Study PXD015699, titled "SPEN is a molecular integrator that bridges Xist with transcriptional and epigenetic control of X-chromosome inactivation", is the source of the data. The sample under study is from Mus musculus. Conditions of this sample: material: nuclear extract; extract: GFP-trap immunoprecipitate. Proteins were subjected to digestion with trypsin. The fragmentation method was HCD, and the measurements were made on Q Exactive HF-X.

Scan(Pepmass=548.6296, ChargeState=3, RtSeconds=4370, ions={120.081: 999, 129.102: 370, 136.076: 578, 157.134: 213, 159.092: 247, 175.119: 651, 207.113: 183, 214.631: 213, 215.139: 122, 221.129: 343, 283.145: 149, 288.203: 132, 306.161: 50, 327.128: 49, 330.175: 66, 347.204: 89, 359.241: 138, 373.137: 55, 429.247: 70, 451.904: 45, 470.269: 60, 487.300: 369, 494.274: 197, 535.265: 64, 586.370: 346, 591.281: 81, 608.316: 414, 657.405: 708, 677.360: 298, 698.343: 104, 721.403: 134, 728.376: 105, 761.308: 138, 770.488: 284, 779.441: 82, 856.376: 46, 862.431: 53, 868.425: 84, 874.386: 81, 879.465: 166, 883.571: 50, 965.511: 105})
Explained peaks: 159.092 immonium W, 175.119 y1, 288.203 y2, 359.241 y3, 373.137 DEQ internal, 470.269 y4-NH3, 487.300 y4, 586.370 y5, 657.405 y6, 761.308 b6, 770.488 y7, 856.376 b7-H2O, 874.386 b7, 883.571 y8
Peptide call: WTTDEQLLAVQAIR
Reliability: near certain
PTMs: none
Monoisotopic mass: 1642.8679 Da
Intensity explained: 38%
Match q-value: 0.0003
Protein's organism: Mus musculus
Measured neutral mass: 1642.867 Da
Apparently also in the isolation window: FYQDTISALNFTAR, 3+, precursor 549.61. Ions: 347.204 y3, 494.274 y4, 608.316 y5, 721.403 y6, 879.465 y8